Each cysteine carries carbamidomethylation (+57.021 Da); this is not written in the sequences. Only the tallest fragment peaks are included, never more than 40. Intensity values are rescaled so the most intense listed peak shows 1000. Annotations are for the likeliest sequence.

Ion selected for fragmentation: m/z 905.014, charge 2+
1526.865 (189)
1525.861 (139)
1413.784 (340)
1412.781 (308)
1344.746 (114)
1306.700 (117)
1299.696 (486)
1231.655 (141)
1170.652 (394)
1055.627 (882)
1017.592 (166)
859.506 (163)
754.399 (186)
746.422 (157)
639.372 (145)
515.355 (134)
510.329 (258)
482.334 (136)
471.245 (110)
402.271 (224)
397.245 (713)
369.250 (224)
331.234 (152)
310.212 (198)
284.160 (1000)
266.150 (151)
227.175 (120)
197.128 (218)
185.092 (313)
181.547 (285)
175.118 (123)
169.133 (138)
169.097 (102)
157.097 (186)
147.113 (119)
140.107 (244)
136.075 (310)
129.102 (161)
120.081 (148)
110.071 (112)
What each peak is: 147.113 y1 +K, 331.234 y2 +K(+56.03), 402.271 y3 +A, 515.355 y4 +L, 746.422 y6 +CA, 859.506 y7 +L, 1055.627 y9 +PV, 1170.652 y10 +D, 1299.696 y11 +E, 1412.781 y12 +L, 1525.861 y13 +L, 185.092 b2 +SP, 284.160 b3 +V, 397.245 b4 +L, 510.329 b5 +L, 639.372 b6 +E, 754.399 b7 +D, 129.102 y1-H2O, 266.150 b3-H2O, 157.097 a2, 369.250 a4, 482.334 a5, 169.133 internal PV-CO, 197.128 internal PV, 227.175 internal LL, 310.212 internal PVL, 471.245 internal LLED, 1413.784 y12 isotope, 1526.865 y13 isotope
Call: SPVLLEDPVLCALAK(+56.03)K
Conf.: 0.90
Molecular formula: C82H141N19O24S
Calculated mass: 1808.0118 Da
Share of listed intensity explained: 81%
Observed mass: 1808.013 Da
Order not shown by the fragments: S1-P2, P8-V9, C11-A12

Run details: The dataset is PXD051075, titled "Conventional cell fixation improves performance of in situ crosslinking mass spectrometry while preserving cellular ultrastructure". Organisms in this study: Escherichia coli and Homo sapiens. Experimental condition: strain: A549; material: cells; treatment: no fixation; dose: 1 mM labeling reagent; time: 30 min labeling; medium: Ham's F-12K with 10% FBS. For digestion, trypsin was used. Fragmentation by HCD; spectra measured on Orbitrap Eclipse.